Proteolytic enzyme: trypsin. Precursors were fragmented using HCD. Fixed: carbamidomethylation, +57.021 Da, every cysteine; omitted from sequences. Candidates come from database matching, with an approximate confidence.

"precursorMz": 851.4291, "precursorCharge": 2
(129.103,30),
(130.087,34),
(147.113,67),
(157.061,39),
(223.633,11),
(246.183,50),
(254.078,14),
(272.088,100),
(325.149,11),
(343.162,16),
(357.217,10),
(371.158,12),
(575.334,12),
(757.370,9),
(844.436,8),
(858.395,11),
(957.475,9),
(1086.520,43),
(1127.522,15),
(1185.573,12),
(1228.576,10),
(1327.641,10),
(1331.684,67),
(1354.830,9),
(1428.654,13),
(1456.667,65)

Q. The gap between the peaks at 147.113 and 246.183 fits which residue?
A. Between the peaks lies a gap of 99.070, matching valine (V), for which the residue mass is 99.068.

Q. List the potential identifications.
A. (fo)-QDVPSFRPGDTVEVK, probability 0.85

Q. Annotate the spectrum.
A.
- 129.103: y(1)-H2O+
- 130.087: y(1)-NH3+
- 147.113: y(1)+
- 157.061: b(1)+
- 246.183: y(2)+
- 254.078: b(2)-H2O+
- 272.088: b(2)+
- 343.162: a(3)+
- 357.217: y(3)-H2O+
- 371.158: b(3)+
- 575.334: y(5)+
- 844.436: y(8)+
- 858.395: b(7)+
- 1127.522: b(10)+
- 1228.576: b(11)+
- 1327.641: b(12)+
- 1331.684: y(12)+
- 1456.667: b(13)+

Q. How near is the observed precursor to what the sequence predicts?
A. The expected m/z is 851.4258, making the error +3.9 ppm.

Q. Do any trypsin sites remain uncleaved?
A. Zero missed sites.

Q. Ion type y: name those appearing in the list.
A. y1, y2, y5, y8 and y12.

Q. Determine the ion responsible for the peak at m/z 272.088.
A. m/z 272.088 is assigned as b(2)+, that is, the first 2 residues (QD), charge 1+.